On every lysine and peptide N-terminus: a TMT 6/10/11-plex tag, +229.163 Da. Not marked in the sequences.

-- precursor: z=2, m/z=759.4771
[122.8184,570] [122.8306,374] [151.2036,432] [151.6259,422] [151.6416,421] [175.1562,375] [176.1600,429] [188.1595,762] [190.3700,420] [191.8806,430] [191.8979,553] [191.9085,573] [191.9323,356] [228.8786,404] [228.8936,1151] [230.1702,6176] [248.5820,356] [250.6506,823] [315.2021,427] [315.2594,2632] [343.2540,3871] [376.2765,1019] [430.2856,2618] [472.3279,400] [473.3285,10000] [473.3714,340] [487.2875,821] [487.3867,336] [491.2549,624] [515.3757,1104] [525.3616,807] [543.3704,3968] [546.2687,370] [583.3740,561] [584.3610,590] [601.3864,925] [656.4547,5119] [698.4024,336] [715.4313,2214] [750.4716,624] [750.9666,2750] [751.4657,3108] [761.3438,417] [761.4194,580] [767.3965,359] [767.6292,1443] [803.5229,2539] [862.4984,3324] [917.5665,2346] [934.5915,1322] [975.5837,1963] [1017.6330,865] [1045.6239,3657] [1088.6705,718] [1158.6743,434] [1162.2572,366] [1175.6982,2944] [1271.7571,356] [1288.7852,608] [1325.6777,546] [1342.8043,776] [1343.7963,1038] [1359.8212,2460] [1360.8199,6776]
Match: ISLLFNQPK 0.99
Modified residues: only the fixed ones
Monoisotopic mass: 1516.9383 Da
Mass error: +0.9 ppm
Share of listed intensity explained: 70%
Cleavages seen: 8 of 8
Identified fragments: cleaved tag = 230.1702, a1 = 315.2594, b1 = 343.2540, y1 = 376.2765, b2 = 430.2856, y2 = 473.3285, a3 = 515.3757, b3-H2O = 525.3616, b3 = 543.3704, y3-H2O = 583.3740, y3-NH3 = 584.3610, y3 = 601.3864, b4 = 656.4547, y4-NH3 = 698.4024, y4 = 715.4313, prec-H2O²⁺ = 750.4716, prec-NH3²⁺ = 750.9666, prec-NH3²⁺ isotope = 751.4657, b5 = 803.5229, y5 = 862.4984, b6 = 917.5665, y6 = 975.5837, a7 = 1017.6330, b7 = 1045.6239, y7 = 1088.6705, y8-NH3 = 1158.6743, y8 = 1175.6982

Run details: The biological material was derived from Lacticaseibacillus rhamnosus. Sample conditions: strain: BS-Pro-8 (KCTC 15876BP); material: bacterial vesicles (extracellular vesicles and cell-derived vesicles, pooled); method: TMT 6-plex, nano-LC C18, Orbitrap Exploris 480; tmt channels: extracellular vesicles and cell-derived vesicles. Protein digestion was performed with trypsin. Fragmentation method: HCD.